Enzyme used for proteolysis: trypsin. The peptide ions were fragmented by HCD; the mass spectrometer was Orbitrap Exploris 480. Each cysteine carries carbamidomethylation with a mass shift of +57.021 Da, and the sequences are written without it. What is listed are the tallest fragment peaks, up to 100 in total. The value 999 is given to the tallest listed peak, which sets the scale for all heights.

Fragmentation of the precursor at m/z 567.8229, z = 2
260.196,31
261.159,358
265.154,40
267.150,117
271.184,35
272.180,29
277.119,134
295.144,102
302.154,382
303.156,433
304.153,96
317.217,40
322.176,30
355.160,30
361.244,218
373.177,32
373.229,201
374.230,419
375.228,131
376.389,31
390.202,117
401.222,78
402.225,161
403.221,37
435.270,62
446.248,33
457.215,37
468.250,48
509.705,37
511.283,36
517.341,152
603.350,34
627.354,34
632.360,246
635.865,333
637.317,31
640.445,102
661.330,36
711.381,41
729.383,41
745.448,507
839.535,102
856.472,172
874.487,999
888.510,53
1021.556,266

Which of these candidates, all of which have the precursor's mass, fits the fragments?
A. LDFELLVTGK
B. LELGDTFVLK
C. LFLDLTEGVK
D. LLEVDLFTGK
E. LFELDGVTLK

Choice E (LFELDGVTLK).

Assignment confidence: confident, 99%
Assignments: y2 at 260.196, b2 at 261.159, internal-FE at 277.119, y3 at 361.244, y7^2 at 373.229, b3 at 390.202, y9^2 at 511.283, y5 at 517.341, y6 at 632.360, y7 at 745.448, y8-18 at 856.472, y8 at 874.487, y9 at 1021.556